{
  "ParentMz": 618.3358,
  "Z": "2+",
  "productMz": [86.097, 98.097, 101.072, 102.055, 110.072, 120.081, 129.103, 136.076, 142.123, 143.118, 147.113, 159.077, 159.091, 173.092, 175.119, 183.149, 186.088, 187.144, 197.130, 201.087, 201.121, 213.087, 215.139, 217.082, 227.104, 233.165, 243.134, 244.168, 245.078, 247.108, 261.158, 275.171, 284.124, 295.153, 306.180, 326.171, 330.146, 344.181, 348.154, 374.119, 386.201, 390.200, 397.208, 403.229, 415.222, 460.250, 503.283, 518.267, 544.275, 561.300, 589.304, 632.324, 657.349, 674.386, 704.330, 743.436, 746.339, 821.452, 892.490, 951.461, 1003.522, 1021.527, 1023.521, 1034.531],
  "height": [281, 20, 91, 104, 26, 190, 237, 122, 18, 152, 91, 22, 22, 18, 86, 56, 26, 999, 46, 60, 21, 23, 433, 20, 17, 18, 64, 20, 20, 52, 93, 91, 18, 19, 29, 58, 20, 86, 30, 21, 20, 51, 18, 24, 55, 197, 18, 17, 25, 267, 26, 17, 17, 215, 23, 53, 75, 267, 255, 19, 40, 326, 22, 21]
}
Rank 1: TLEAFLTGQGAK
Conf.: 0.99
Monoisotopic mass: 1234.6558 Da; Taxon: Verticillium dahliae; Precursor neutral mass: 1234.657 Da; Residues whose order the peaks leave open: T1-L2, G10-A11
Annotation:
* 86.097 = imm. L/I
* 101.072 = imm. Q
* 102.055 = imm. E
* 120.081 = imm. F
* 129.103 = y1-H2O
* 147.113 = y1
* 159.077 = internal TG
* 173.092 = internal EA-CO
* 186.088 = internal GQ
* 187.144 = a2
* 197.130 = b2-H2O
* 201.087 = internal EA
* 201.121 = y2-NH3
* 215.139 = b2
* 233.165 = internal FL-CO
* 243.134 = internal LE
* 261.158 = internal FL
* 275.171 = y3
* 326.171 = b3-H2O
* 330.146 = internal EAF-H2O
* 344.181 = b3
* 348.154 = internal EAF
* 386.201 = y4-NH3
* 397.208 = b4-H2O
* 403.229 = y4
* 415.222 = b4
* 460.250 = y5
* 544.275 = b5-H2O
* 561.300 = y6
* 674.386 = y7
* 821.452 = y8
* 892.490 = y9
* 1003.522 = y10-H2O
* 1021.527 = y10

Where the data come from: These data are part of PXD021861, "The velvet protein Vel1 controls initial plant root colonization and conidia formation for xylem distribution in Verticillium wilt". Derived from Verticillium dahliae JR2. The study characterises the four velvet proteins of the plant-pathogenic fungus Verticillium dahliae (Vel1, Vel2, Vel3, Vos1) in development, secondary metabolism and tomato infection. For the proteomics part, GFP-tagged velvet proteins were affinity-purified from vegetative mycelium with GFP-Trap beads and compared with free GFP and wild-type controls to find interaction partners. Mycelium grown 72 h in potato dextrose medium; lysate GFP-Trap pull-down, glycine elution, chloroform-methanol precipitation, RapiGest, trypsin digestion, StageTip cleanup; nanoLC on PepMap C18 50 cm column, Q Exactive HF, HCD, label-free quantification. Conditions of this sample: strain: JR2; material: mycelium; medium: potato dextrose medium; time: 72 h growth; extract: GFP-Trap affinity pull-down. The proteins were cleaved with trypsin. The instrument in this experiment was Q Exactive HF. Fragment m/z values are singly charged equivalents where a charge could be assigned, and as recorded otherwise.